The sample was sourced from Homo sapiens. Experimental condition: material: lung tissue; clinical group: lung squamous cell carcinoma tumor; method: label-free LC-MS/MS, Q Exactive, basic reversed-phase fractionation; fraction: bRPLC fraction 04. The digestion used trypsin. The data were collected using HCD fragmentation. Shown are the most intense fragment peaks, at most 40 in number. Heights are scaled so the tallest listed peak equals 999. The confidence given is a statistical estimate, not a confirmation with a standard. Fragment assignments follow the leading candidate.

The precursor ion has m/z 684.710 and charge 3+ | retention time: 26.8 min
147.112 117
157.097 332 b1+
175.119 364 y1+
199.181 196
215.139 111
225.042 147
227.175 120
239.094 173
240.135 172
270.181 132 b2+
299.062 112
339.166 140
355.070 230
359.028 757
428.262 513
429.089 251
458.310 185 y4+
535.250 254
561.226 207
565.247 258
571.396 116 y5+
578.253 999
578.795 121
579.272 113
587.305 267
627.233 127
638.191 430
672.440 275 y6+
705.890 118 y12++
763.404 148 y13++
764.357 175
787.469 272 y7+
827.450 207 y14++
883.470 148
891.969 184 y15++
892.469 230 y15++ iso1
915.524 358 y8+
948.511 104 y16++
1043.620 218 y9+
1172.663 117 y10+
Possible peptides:
#1 [Carbamyl]-LLEKDTHEKQDTLVALR (0.99)
Modifications: carbamylation on the N-terminus | Formula: C88H150N26O30 | Explained intensity: 35% | Organism: Homo sapiens